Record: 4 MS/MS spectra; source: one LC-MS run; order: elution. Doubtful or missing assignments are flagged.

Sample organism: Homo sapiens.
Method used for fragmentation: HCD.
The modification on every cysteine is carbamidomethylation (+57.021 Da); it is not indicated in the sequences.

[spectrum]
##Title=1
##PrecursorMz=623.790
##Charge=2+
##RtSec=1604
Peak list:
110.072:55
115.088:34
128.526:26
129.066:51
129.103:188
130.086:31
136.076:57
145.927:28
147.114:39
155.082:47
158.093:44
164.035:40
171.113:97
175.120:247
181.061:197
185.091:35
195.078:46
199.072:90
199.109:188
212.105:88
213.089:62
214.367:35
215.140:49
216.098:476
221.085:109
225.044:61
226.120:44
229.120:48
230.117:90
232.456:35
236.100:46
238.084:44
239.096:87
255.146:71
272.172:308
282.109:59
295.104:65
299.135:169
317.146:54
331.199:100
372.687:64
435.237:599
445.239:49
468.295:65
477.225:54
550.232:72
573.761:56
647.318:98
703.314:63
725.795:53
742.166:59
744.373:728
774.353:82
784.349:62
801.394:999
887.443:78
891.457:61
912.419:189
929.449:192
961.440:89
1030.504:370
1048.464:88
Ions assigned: {"y1 +R": 175.120, "y2 +P": 272.172, "y3 +Y": 435.237, "y5 +PD": 647.318, "y6 +P": 744.373, "y6++": 372.687, "y7 +G": 801.394, "y8 +Q": 929.449, "y9 +T": 1030.504, "b2 +SQ": 216.098, "b3 +T": 317.146, "y1-NH3": 158.093, "y2-NH3": 255.146, "y8-NH3": 912.419, "b2-NH3": 199.072, "b3-H2O": 299.135, "internal GP": 155.082, "internal PD-CO": 185.091, "internal PD": 213.089, "imm. Y": 136.076}
Proposed peptide: SQTQGPPDYPR at M+1 (prob. 90%)
Chemical formula: C53H80N16O19
Share of listed intensity explained: 63%
Protein: Large ribosomal subunit protein mL49 (MRPL49, Q13405)

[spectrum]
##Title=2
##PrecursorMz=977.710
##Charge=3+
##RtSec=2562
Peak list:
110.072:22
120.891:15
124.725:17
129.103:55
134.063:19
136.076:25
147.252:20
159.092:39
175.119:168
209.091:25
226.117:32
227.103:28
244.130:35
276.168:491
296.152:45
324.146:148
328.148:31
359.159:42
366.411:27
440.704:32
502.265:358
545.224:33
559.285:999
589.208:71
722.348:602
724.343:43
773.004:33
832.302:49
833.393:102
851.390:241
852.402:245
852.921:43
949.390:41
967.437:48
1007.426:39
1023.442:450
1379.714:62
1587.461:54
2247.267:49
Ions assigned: {"y1 +R": 175.119, "y2 +T": 276.168, "y4 +PE": 502.265, "y5 +G": 559.285, "y6 +Y": 722.348, "y7 +E": 851.390, "y9 +GD": 1023.442, "b2 +KD": 244.130, "b3 +D": 359.159, "b8": 832.302, "y8-NH3": 949.390, "b2-H2O": 226.117, "b2-NH3": 227.103, "imm. Y": 136.076}
Proposed peptide: KDDDGGEDDDANCN(+0.98)LICGDEYGPETR (prob. 60%); KDDDGGEDDDAN(+0.98)CNLICGDEYGPETR (prob. 30%)
Same sequence; the site is what is uncertain.
Protein: ATP-dependent RNA helicase A (DHX9, Q08211)

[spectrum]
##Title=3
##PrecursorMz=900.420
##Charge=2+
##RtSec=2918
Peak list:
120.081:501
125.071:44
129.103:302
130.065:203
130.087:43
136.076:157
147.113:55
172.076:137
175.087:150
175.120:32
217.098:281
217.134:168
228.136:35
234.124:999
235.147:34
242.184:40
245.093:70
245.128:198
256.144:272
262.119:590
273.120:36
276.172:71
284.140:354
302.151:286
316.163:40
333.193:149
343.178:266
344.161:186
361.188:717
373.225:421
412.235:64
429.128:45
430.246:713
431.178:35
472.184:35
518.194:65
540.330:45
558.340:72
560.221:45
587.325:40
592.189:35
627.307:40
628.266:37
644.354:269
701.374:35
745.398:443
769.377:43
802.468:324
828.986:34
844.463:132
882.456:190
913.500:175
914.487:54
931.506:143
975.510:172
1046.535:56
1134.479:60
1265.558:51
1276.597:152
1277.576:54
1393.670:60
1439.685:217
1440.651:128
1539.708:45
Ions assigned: {"y1 +K": 147.113, "y2 +W": 333.193, "y3 +P": 430.246, "y4 +K": 558.340, "y6 +PF": 802.468, "y7 +E": 931.506, "y8 +D": 1046.535, "y10 +N(+0.98)D": 1276.597, "b2 +NF": 262.119, "b3 +V": 361.188, "y1-H2O": 129.103, "y1-NH3": 130.087, "y2-NH3": 316.163, "y3-H2O": 412.235, "y4-H2O": 540.330, "y7-H2O": 913.500, "y7-NH3": 914.487, "b2-NH3": 245.093, "b3-H2O": 343.178, "b3-NH3": 344.161, "a2": 234.124, "internal PF-CO": 217.134, "internal PF": 245.128, "internal PW-CO": 256.144, "internal FK": 276.172, "internal PW": 284.140, "internal PFK": 373.225, "imm. F": 120.081, "imm. Y": 136.076}
Proposed peptide: NFVYN(+0.98)DDEPFKPWK (prob. 99%)
Chemical formula: C86H114N18O25
Share of listed intensity explained: 67%
Protein: DNA dC->dU-editing enzyme APOBEC-3F (APOBEC3F, Q8IUX4)

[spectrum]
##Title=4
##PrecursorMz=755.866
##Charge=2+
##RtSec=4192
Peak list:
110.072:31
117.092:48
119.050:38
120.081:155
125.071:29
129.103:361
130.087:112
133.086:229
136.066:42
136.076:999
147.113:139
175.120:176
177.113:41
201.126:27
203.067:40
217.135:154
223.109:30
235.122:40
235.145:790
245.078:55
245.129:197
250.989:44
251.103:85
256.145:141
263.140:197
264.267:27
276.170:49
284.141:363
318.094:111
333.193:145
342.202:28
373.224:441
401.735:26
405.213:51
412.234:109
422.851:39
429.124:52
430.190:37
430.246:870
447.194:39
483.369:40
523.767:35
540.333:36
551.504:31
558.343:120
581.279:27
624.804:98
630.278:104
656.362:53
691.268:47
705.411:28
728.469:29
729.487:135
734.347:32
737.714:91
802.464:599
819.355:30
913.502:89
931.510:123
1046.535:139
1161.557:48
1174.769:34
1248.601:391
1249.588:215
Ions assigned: {"y1 +K": 147.113, "y2 +W": 333.193, "y3 +P": 430.246, "y4 +K": 558.343, "y5 +F": 705.411, "y6 +P": 802.464, "y6++": 401.735, "y7 +E": 931.510, "y8 +D": 1046.535, "y8++": 523.767, "y9 +D": 1161.557, "y9++": 581.279, "y10 +S": 1248.601, "y10++": 624.804, "b2 +VY": 263.140, "y1-H2O": 129.103, "y1-NH3": 130.087, "y3-H2O": 412.234, "y4-H2O": 540.333, "y7-H2O": 913.502, "b2-H2O": 245.129, "b4-H2O": 447.194, "a2": 235.145, "internal SD": 203.067, "internal YS-CO": 223.109, "internal DE": 245.078, "internal YS": 251.103, "internal PW-CO": 256.145, "internal FK": 276.170, "internal PW": 284.141, "internal SDD": 318.094, "internal PFK": 373.224, "internal PFKPW": 656.362, "imm. F": 120.081, "imm. Y": 136.076}
Proposed peptide: VYSDDEPFKPWK (prob. 99%)
Chemical formula: C72H99N15O21
Share of listed intensity explained: 79%
Protein: DNA dC->dU-editing enzyme APOBEC-3D (APOBEC3D, Q96AK3)